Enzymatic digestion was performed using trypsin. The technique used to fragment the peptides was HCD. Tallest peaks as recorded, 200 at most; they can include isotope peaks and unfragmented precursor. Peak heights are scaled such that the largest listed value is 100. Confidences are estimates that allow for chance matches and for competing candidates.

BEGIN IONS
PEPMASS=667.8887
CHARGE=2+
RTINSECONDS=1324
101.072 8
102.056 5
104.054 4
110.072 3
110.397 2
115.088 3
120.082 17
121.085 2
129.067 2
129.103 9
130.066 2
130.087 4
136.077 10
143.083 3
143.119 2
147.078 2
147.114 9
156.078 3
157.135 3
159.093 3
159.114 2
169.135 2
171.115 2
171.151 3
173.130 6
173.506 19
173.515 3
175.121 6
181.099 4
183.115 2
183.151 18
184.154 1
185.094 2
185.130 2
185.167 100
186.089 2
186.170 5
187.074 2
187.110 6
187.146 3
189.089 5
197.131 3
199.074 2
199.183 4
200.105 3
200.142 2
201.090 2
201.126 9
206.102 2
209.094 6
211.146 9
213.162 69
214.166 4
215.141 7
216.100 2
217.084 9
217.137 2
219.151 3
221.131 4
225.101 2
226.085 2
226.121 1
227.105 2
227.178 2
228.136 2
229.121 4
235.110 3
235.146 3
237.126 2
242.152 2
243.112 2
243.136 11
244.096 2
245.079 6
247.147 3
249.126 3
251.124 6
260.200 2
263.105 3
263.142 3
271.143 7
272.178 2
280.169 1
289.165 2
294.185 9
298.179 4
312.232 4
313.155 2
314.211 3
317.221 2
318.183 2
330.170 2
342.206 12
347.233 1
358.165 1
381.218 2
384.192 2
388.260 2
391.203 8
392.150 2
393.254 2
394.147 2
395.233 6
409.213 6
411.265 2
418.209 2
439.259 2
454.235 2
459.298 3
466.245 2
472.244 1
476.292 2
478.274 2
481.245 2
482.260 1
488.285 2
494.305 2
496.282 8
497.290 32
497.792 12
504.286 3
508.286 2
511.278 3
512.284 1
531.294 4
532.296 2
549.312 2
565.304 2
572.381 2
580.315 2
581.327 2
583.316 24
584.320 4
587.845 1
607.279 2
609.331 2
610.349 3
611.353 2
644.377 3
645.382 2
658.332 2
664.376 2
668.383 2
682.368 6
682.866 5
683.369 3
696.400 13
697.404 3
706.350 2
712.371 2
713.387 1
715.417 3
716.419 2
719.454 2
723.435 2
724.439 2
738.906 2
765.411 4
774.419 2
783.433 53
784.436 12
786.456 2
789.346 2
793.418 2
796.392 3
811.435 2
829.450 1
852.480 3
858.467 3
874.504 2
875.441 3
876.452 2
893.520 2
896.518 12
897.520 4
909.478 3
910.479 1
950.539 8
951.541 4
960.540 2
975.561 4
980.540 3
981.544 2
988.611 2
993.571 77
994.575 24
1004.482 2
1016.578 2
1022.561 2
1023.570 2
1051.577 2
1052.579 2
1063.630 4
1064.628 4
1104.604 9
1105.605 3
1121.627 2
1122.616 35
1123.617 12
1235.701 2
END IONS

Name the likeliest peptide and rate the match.
VIEPISLSTTFK (very high)

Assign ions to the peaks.
185.17 [a2], 993.57 [y9], 213.16 [b2], 783.43 [y7], 1122.62 [y10], 497.29 [y9^2], 994.58 [y9 iso1], 583.32 [y5], 183.15 [int. PI-CO], 120.08 [immonium F], 696.40 [y6], 1123.62 [y10 iso1], 784.44 [y7 iso1], 497.79 [y9^2 iso1], 896.52 [y8], 342.21 [b3], 243.14 [int. IE], 129.10 [y1-H2O], 1104.60 [y10-H2O], 294.19 [y2], 201.13 [int. IS], 211.15 [int. PI], 147.11 [y1], 496.28 [y4], 215.14 [int. IE-CO], 209.09 [int. EP-H2O], 173.13 [int. IS-CO], 395.23 [y3], 186.17 [a2 iso1], 102.06 [immonium E], 189.09 [int. ST], 584.32 [y5 iso1], 221.13 [int. TF-CO], 214.17 [b2 iso1], 130.09 [y1-NH3], 298.18 [int. PIS], 897.52 [y8 iso1], 975.56 [y9-H2O], 1105.61 [y10-H2O iso1], 697.40 [y6 iso1], 314.21 [a3], 249.13 [int. TF], 121.09 [immonium F iso1], 565.30 [y5-H2O], 183.12 [int. IS-H2O], 478.27 [y4-H2O], 1235.70 [y11], 439.26 [b4], 227.11 [int. EP], 488.29 [y9-H2O^2], 411.27 [a4], 184.15 [int. PI-CO iso1], 280.17 [int. PIS-H2O]

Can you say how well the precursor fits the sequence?
The m/z calculates to 667.8819, so the error is +10.1 ppm.